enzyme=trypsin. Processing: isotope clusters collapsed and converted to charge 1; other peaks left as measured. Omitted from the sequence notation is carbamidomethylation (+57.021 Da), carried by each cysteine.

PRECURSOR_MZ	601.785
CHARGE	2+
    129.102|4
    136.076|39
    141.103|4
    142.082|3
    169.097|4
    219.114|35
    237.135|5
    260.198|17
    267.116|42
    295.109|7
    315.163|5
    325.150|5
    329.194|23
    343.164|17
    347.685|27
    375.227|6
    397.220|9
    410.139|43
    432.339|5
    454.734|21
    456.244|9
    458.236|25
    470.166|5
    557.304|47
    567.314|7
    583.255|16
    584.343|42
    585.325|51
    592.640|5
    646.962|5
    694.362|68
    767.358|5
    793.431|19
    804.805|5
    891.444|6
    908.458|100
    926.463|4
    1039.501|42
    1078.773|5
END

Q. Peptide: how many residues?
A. Peptide length = 10 residues.

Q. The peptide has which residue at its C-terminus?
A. Arginine, i.e. R.

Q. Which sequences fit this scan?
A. YMDVHVEGPR
ID confidence: 0.99
Lower-ranked matches: -

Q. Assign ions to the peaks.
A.
ion	m/z
immonium Y	136.08
VH internal	237.14
a2	267.12
b2	295.11
y3	329.19
y6 2+	347.69
y7 2+	397.22
b3	410.14
y8 2+	454.73
y4	458.24
y5	557.30
y6	694.36
y7	793.43
y8	908.46
y9	1039.50

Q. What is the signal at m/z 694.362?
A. The peak at m/z 694.362 belongs to y6, i.e. the last 6 residues (HVEGPR), charge 1+.

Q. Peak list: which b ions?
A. b2 and b3.